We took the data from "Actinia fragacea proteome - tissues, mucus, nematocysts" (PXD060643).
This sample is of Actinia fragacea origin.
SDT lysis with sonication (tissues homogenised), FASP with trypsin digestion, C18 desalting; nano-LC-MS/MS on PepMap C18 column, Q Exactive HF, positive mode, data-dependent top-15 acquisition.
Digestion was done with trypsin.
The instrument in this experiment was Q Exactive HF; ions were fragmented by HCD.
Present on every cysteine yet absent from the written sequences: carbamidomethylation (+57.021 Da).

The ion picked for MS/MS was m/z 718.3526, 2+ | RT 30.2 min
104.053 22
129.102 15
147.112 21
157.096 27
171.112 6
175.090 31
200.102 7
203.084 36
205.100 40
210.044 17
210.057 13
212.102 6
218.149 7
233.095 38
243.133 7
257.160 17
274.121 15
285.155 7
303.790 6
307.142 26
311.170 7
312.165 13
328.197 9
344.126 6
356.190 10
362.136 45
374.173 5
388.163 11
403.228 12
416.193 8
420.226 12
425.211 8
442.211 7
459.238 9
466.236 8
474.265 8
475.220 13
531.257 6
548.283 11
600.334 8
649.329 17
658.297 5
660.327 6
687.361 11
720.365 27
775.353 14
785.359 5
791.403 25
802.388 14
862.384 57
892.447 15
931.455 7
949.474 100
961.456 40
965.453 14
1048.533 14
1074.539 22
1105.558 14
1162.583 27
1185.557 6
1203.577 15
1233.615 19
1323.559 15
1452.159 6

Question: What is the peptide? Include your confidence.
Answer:
- MAAGGVGTAATQLCK | almost certain

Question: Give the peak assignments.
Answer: 104.053 -> immonium M; 129.102 -> y(1)-H2O+; 147.112 -> y(1)+; 157.096 -> internal GV; 175.090 -> a(2)+; 200.102 -> internal AAG; 203.084 -> b(2)+; 274.121 -> b(3)+; 285.155 -> internal AGGV; 307.142 -> y(2)+; 388.163 -> b(5)+; 420.226 -> y(3)+; 466.236 -> y(9)-H2O++; 531.257 -> y(4)-NH3+; 548.283 -> y(4)+; 649.329 -> y(5)+; 720.365 -> y(6)+; 791.403 -> y(7)+; 892.447 -> y(8)+; 931.455 -> y(9)-H2O+; 949.474 -> y(9)+; 1048.533 -> y(10)+; 1105.558 -> y(11)+; 1162.583 -> y(12)+; 1233.615 -> y(13)+